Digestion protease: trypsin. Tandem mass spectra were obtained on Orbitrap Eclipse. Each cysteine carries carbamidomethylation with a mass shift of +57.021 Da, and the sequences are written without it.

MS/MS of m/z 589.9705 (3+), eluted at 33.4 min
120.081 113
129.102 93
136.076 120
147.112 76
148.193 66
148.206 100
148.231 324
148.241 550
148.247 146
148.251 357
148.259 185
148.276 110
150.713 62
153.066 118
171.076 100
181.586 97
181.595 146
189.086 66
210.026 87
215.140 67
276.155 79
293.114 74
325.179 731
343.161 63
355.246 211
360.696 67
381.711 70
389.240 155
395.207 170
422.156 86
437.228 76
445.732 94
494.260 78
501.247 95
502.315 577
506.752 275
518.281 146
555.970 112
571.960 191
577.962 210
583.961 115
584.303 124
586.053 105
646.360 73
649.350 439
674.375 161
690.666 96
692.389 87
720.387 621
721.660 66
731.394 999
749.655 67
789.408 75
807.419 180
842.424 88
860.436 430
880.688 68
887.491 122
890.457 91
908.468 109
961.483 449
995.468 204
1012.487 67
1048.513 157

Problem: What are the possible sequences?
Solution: RVVFM(+15.99)ASTEGGVEIEK (confidence 99%)

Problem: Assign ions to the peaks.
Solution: 120.081: b2-NH3++; 129.102: y1-H2O+; 147.112: y1+; 171.076: int(ST-H2O); 189.086: int(ST); 276.155: y2+; 325.179: b5++; 343.161: int(EGGV); 355.246: b3+; 360.696: b6++; 389.240: y3+; 395.207: b7-H2O++; 445.732: b8-H2O++; 502.315: b4+; 518.281: y4+; 583.961: precursor-H2O+++; 649.350: b5+; 674.375: y6+; 692.389: a6+; 720.387: b6+; 731.394: y7+; 789.408: b7-H2O+; 807.419: b7+; 842.424: y8-H2O+; 860.436: y8+; 890.457: b8-H2O+; 908.468: b8+; 961.483: y9+; 1048.513: y10+

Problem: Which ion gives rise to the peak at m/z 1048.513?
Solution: The annotation at m/z 1048.513 is y10+, which stands for the last 10 residues (STEGGVEIEK), charge 1+.

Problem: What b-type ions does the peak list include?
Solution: b3, b4, b5, b6, b7 and b8.